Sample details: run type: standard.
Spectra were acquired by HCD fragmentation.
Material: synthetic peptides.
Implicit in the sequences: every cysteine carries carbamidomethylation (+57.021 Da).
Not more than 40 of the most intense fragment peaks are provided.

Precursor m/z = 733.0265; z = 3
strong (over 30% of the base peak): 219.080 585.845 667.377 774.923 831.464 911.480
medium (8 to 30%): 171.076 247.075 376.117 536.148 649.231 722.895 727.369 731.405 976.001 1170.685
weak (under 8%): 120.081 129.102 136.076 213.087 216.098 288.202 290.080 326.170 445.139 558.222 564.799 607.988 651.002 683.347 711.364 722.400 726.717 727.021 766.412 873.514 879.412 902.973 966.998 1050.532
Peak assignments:
288.202  y2 +LR
873.514  y7
1170.685  y10 +PSL
585.845  y10(2+)
667.377  y11(2+) +Y
731.405  y12(2+) +Q
774.923  y13(2+) +S
831.464  y14(2+) +L
911.480  y15(2+) +C
607.988  y15(3+)
976.001  y16(2+) +E
651.002  y16(3+)
247.075  b2 +DM
376.117  b3 +E
536.148  b4 +C
649.231  b5 +L
722.400  y12-H2O(2+)
722.895  y12-NH3(2+)
766.412  y13-NH3(2+)
902.973  y15-NH3(2+)
966.998  y16-H2O(2+)
219.080  a2
727.021  prec-H2O(3+)
216.098  SQ internal
290.080  EC internal
136.076  imm(Y)
Candidates, best first:
  DMECLSQYPSLSQLKELR | almost certain, 99%
Modified residues: only the fixed ones; Chemical formula: C93H153N25O32S2; Precursor mass error: +1.0 ppm; Bond coverage: 9 of 17; Observed mass: 2196.058 Da; Residues the ladder does not order: D1-M2, P9-L11, S12-E16, L17-R18